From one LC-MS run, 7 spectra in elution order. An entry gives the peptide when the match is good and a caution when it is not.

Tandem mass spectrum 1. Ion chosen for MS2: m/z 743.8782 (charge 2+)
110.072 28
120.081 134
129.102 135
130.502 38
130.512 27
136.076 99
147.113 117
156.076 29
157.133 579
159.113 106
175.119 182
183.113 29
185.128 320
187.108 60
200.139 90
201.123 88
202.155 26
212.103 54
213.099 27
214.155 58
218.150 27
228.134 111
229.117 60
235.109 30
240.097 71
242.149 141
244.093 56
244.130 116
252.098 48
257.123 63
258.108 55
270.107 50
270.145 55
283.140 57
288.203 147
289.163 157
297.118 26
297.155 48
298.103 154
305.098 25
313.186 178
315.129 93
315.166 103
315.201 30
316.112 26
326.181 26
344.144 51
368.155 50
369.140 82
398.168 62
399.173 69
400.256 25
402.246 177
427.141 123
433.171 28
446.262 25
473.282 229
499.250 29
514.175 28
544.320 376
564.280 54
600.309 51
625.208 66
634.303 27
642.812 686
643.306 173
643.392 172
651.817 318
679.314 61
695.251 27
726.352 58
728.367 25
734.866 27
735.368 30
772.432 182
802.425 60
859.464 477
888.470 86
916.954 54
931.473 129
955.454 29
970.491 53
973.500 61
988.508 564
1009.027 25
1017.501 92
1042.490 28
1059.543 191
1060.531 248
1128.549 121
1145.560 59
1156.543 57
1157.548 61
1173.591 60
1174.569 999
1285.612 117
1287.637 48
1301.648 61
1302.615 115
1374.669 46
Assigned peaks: a2+ at 157.133, y1+ at 175.119, b2+ at 185.128, int LN-CO at 200.139, int EV-CO at 201.123, int LQ-CO at 214.155, int LN at 228.134, int EV at 229.117, int LQ at 242.149, int QN[+0.9840] at 244.093, y2+ at 289.163, int N[+0.9840]AE-H2O at 298.103, b3+ at 313.186, int QN[+0.9840]A at 315.129, int N[+0.9840]AE at 316.112, y3+ at 402.246, y4+ at 473.282, b5+ at 499.250, y5+ at 544.320, y12-H2O++ at 642.812, y12-NH3++ at 643.306, y6+ at 643.392, y12++ at 651.817, p-H2O++ at 734.866, p-NH3++ at 735.368, y7+ at 772.432, y8+ at 859.464, y9-H2O+ at 970.491, y9+ at 988.508, y10+ at 1059.543, y11-NH3+ at 1157.548, y11+ at 1174.569, y12-NH3+ at 1285.612
Best candidate: ALQN[+0.9840]AESEVAALNR (0.98)
Calculated mass: 1485.7423 Da; Explained intensity: 63%; From protein: Tropomyosin (PSYICH_LOCUS13789, A0A9P0GLQ4)

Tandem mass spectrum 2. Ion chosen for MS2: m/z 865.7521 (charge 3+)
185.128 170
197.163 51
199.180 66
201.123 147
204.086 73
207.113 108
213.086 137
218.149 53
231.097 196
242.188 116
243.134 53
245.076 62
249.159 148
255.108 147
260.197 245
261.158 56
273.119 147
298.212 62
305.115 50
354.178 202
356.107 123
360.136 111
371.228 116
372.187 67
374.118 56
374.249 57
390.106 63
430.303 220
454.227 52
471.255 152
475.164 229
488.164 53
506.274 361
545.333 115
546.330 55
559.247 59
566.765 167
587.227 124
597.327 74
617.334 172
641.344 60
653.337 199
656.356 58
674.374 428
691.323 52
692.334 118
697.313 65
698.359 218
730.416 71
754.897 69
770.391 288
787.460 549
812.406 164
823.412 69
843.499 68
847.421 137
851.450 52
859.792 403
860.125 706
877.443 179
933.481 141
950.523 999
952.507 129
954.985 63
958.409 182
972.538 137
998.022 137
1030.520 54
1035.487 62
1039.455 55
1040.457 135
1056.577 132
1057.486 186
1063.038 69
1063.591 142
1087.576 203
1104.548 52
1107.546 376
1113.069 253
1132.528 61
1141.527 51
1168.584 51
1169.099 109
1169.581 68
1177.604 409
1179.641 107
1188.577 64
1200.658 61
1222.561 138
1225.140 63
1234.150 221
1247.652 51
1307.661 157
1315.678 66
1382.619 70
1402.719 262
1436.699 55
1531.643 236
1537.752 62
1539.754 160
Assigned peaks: y2-H2O+ at 242.188, b3-H2O+ at 255.108, y2+ at 260.197, b3+ at 273.119, b4-H2O+ at 354.178, int EED-H2O at 356.107, b4+ at 372.187, int EED at 374.118, y4+ at 430.303, b5-NH3+ at 454.227, b5+ at 471.255, int TEED at 475.164, int NEED at 488.164, y5+ at 545.333, y6-H2O+ at 656.356, y6+ at 674.374, b7-NH3+ at 697.313, y7+ at 787.460, y8-NH3+ at 933.481, y8+ at 950.523, b9+ at 958.409, b10-H2O+ at 1039.455, b10-NH3+ at 1040.457, b10+ at 1057.486, y9+ at 1063.591, y11+ at 1307.661, y12+ at 1436.699, b14+ at 1531.643, y13+ at 1537.752
Best candidate: NGTVVNEEDVTEEDIYIEDGIIK with an M+1 precursor (0.99)
Calculated mass: 2593.2283 Da; Explained intensity: 37%; From protein: dihydropyrimidinase (PSYICH_LOCUS6754, A0A9P0CP27)

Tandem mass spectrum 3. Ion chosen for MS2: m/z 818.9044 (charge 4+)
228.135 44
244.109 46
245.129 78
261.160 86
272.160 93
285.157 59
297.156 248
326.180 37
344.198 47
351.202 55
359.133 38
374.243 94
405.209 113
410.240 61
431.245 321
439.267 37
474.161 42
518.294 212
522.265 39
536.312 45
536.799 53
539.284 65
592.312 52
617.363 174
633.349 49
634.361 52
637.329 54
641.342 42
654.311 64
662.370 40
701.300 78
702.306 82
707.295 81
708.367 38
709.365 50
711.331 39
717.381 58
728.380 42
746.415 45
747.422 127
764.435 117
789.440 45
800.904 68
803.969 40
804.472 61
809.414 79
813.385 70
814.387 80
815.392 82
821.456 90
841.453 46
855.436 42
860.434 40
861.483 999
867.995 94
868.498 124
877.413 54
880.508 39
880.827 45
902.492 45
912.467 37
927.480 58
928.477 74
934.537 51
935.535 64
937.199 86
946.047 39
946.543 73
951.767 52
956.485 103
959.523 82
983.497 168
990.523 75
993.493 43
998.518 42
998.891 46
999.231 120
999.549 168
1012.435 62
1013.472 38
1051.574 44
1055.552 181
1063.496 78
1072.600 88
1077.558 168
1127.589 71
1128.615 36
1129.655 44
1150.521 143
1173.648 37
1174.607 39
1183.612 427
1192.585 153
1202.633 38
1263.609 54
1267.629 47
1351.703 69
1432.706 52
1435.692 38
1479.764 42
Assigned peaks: int VQ at 228.135, int GW at 244.109, int PF at 245.129, b3+ at 272.160, int QPA at 297.156, int PFV at 344.198, int DGW at 359.133, y3+ at 405.209, int PAQI at 410.240, y7++ at 431.245, int DGWD at 474.161, y4+ at 518.294, y9++ at 539.284, b11++ at 592.312, y5+ at 617.363, int PAQIED at 654.311, b7+ at 728.380, y6-H2O+ at 746.415, y6-H2O+ M+1 at 747.422, y6+ at 764.435, b8+ at 841.453, y7+ at 861.483, b9+ at 956.485, y8+ at 990.523, b10+ at 1055.552, y9+ at 1077.558, b11+ at 1183.612, y10+ at 1192.585, y22-H2O++ at 1263.609, b13+ at 1351.703, y12+ at 1435.692, b14+ at 1479.764
Best candidate: TVAVYGHLDVQPAQIEDGWDSEPFVLTER with an M+1 precursor (0.99)
Calculated mass: 3270.5833 Da; Explained intensity: 51%; From protein: Peptidase M20 dimerisation domain-containing protein (PSYICH_LOCUS504, A0A9P0CKF8)

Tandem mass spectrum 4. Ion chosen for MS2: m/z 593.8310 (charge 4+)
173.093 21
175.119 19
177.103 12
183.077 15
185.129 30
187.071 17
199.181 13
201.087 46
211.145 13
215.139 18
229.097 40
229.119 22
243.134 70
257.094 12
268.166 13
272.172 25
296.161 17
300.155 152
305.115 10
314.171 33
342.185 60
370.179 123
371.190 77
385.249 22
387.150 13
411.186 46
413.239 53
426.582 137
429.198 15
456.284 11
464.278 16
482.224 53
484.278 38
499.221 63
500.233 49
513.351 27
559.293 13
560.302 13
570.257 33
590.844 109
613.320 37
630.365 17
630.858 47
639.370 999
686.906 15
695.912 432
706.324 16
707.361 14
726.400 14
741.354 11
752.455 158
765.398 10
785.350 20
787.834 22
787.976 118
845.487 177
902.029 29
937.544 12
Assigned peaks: int EA-CO at 173.093, y1+ at 175.119, int EA-H2O at 183.077, int AL at 185.129, int DA at 187.071, int EA at 201.087, int LP at 211.145, int IE-CO at 215.139, a2+ at 229.097, int LD at 229.119, int IE at 243.134, b2+ at 257.094, int IEA-H2O at 296.161, int ALD at 300.155, int IEA at 314.171, a3+ at 342.185, b3+ at 370.179, int ALDA at 371.190, int LDAI at 413.239, y11+++ at 426.582, int EALD at 429.198, y12+++ at 464.278, b4+ at 499.221, y4+ at 513.351, b5+ at 570.257, y10++ at 590.844, y11-H2O++ at 630.365, y11-NH3++ at 630.858, y11++ at 639.370, y12-H2O++ at 686.906, y12++ at 695.912, y13++ at 752.455, y14++ at 787.976, y15++ at 845.487, y16++ at 902.029, y17++ at 937.544
Best candidate: C[+39.9949]LIEALDAILPPSRPTEKPLR (0.75)

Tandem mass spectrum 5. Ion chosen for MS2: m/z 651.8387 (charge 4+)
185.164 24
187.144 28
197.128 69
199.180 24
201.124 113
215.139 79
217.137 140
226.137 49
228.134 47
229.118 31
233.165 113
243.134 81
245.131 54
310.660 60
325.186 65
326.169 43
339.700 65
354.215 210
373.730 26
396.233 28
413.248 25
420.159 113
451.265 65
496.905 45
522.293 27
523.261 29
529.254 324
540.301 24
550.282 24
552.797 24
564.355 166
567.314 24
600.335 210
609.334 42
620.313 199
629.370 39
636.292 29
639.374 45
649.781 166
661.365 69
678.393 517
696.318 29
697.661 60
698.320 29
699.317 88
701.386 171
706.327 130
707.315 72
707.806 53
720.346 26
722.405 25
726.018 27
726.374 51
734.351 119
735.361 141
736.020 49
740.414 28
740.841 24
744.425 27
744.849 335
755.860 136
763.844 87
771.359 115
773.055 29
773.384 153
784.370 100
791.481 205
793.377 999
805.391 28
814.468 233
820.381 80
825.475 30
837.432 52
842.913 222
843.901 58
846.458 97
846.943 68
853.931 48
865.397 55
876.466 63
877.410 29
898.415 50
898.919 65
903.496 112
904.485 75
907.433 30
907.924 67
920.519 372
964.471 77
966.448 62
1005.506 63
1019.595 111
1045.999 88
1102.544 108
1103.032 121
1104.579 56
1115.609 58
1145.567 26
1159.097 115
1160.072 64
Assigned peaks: b5++ at 226.137, int PLN at 325.186, b7++ at 339.700, b4+ at 354.215, b5+ at 451.265, b6+ at 564.355, int PLNLE at 567.314, b7-NH3+ at 661.365, b7+ at 678.393, b8+ at 791.481, b9-NH3+ at 903.496, b9+ at 920.519, y9+ at 964.471, b10+ at 1019.595, b19++ at 1045.999, b20++ at 1102.544, b21++ at 1159.097
Best candidate: KGPAPLNLEVPPYTYPEEGLLIVG, carrying a potassium ion in place of a proton (+37.956 Da) at an undetermined site (0.40)

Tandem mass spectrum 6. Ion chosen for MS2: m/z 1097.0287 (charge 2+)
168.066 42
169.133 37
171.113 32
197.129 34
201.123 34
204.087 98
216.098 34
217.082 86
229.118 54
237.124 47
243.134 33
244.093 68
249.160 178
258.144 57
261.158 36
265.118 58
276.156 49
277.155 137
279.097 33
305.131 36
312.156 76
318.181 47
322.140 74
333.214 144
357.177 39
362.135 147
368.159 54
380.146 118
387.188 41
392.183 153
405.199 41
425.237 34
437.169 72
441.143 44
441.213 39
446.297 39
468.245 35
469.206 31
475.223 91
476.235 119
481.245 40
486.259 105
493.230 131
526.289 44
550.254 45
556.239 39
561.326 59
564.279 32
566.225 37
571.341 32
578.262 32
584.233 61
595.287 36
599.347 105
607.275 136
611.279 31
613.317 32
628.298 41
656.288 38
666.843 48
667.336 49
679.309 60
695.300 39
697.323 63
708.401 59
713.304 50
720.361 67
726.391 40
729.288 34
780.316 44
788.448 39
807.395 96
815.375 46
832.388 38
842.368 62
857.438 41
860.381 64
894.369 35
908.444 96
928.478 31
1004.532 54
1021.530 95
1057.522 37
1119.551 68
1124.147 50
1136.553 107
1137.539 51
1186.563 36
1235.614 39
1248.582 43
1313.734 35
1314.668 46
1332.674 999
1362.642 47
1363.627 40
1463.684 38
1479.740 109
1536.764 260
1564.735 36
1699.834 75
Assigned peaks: int PV-CO at 169.133, int PV at 197.129, int SL at 201.123, int DT at 217.082, int DL at 229.118, int TY-CO at 237.124, a2+ at 249.160, y2-H2O+ at 258.144, int TY at 265.118, y2+ at 276.156, b2+ at 277.155, int YD at 279.097, int PVD at 312.156, int TYG at 322.140, int YDT-H2O at 362.135, int YGF at 368.159, int YDT at 380.146, y3-H2O+ at 387.188, b3+ at 392.183, y3+ at 405.199, int PVDL at 425.237, int DTYG at 437.169, int TYGF at 469.206, b4-H2O+ at 475.223, y4+ at 476.235, b4+ at 493.230, int PVDLT at 526.289, y5+ at 607.275, int PVDLTS at 613.317, a5+ at 628.298, b5+ at 656.288, y12++ at 666.843, b6-H2O+ at 695.300, y6+ at 720.361, y7+ at 807.395, a7+ at 832.388, b7-H2O+ at 842.368, b7+ at 860.381, y8+ at 908.444, y9+ at 1021.530, y10+ at 1136.553, y11+ at 1235.614, y12-H2O+ at 1314.668, y12+ at 1332.674, y13+ at 1479.740, y14+ at 1536.764, y15+ at 1699.834
Best candidate: LYDTYGFPVDLTSLMAEEK with an M+1 precursor (0.99)
Calculated mass: 2191.0395 Da; Explained intensity: 64%; From protein: Alanine--tRNA ligase (PSYICH_LOCUS14923, A0A9P0DFT0)

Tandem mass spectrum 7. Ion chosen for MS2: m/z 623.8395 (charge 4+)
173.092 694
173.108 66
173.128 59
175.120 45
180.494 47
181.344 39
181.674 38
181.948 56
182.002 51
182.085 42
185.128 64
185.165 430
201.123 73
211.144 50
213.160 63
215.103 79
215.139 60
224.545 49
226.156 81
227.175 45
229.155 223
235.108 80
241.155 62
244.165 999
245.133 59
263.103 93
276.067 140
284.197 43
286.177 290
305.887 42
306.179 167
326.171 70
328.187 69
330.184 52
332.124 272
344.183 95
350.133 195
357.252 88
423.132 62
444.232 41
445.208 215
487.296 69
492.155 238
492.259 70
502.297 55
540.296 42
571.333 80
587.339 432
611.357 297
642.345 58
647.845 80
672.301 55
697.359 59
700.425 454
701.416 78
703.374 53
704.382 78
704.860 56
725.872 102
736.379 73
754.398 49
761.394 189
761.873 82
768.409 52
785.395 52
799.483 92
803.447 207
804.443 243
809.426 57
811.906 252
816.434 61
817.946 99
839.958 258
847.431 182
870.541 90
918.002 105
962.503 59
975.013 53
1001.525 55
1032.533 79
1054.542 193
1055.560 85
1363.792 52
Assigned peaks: b2+ at 173.092, y2-H2O+ at 226.156, y2+ at 244.165, int ALV at 284.197, b3+ at 286.177, int ITE-H2O at 326.171, int LVD at 328.187, int ITE at 344.183, y3+ at 357.252, y5+ at 587.339, y12++ at 647.845, b8-H2O+ at 697.359, y6+ at 700.425, y13++ at 704.382, y7+ at 799.483, y15++ at 804.443, y16++ at 839.958, y8+ at 870.541, y18++ at 918.002, y21++ at 1054.542
Best candidate: TALVDASGVASLLTTAEAVITEIPK, carrying a sodium ion in place of a proton (+21.982 Da) at an undetermined site (0.90)
From protein: Heat shock protein 60 (PSYICH_LOCUS5793, A0A9P0CME0)

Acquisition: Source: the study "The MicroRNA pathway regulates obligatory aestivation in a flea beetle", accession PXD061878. Derived from Psylliodes chrysocephalus. Recorded for this sample: material: whole body, adult females (pool of 4). Proteins were digested with trypsin. The instrument was Q Exactive, and the fragmentation method was HCD.